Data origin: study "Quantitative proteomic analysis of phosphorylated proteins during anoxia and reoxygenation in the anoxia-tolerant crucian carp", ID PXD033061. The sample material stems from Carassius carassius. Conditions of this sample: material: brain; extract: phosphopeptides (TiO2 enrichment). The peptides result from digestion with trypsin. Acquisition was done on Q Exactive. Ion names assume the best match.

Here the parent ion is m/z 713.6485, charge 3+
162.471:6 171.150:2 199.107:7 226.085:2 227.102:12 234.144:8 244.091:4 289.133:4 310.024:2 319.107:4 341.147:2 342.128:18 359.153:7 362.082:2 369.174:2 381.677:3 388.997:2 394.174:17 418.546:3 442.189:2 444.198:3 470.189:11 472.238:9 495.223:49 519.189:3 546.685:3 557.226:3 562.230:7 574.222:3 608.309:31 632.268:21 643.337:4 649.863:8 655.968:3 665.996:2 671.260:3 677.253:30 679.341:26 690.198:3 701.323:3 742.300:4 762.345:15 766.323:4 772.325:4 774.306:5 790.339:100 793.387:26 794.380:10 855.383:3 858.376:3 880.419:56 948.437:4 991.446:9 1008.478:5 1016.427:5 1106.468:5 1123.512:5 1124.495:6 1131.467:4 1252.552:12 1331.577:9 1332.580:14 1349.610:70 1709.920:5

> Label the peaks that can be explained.
199.107 internal PE-CO | 227.102 internal PE | 234.144 y2 | 244.091 internal DQ | 289.133 internal C(cam)K | 319.107 b3 | 342.128 internal PED | 359.153 internal KDD | 394.174 y3 | 444.198 b8^2+ | 470.189 internal PEDQ | 472.238 internal KDDI | 495.223 y4 | 519.189 internal C(cam)KDD | 557.226 b10-H2O^2+ | 562.230 b5 | 608.309 y5 | 671.260 internal PEDQSN | 677.253 b6 | 679.341 y6 | 762.345 a7 | 766.323 b14^2+ | 772.325 b7-H2O | 790.339 b7 | 793.387 y7 | 880.419 y8 | 991.446 y9-NH3 | 1008.478 y9 | 1016.427 b9 | 1106.468 y10-NH3 | 1123.512 y10 | 1131.467 b10 | 1252.552 y11 | 1331.577 y12-H2O | 1332.580 y12-NH3 | 1349.610 y12

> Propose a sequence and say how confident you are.
#1 SAC(cam)KDDIPEDQSNAITC(cam)SK | 99%

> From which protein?
Astrocytic phosphoprotein PEA-15 (LOC113051756, A0A6P6KHE7, Carassius auratus), residues 25 to 43; number of other genes with the same peptide: 1.

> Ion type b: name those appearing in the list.
b3, b5, b6, b7, b8, b9, b10 and b14.

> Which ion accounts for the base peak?
The ion b7 gives the peak at m/z 790.339; it corresponds to the first 7 residues (SACKDDI), charge 1+.